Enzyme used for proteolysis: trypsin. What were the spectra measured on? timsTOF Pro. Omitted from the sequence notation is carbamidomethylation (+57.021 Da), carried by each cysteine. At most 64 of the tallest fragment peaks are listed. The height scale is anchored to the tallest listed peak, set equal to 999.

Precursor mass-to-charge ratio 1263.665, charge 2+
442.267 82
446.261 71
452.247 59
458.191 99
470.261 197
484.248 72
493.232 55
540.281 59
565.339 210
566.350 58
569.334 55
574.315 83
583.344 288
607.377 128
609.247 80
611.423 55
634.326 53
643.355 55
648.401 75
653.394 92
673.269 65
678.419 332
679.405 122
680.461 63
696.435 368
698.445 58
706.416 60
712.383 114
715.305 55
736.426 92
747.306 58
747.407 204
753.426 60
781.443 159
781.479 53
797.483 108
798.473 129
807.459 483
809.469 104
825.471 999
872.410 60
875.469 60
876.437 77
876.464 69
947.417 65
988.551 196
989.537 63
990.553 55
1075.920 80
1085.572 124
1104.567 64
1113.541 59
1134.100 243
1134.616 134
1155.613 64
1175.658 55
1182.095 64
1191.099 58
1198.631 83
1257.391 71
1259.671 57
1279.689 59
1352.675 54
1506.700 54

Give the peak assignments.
{"y5": 634.326, "y6 +L": 747.407, "y7 +Q": 875.469, "y8 +L": 988.551, "y18++": 1085.572, "y19++ +P": 1134.100, "b5": 470.261, "b6 +L": 583.344, "b7 +L": 696.435, "b8 +E": 825.471, "b12": 1352.675, "b5-H2O": 452.247, "b6-H2O": 565.339, "b7-H2O": 678.419, "b8-H2O": 807.459, "a5": 442.267}

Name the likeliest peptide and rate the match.
ATSPLLLEPDWESVLQLCDIVK
ID confidence: 0.99

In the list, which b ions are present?
b5, b6, b7, b8 and b12.

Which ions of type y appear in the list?
y5, y6, y7, y8, y18 and y19.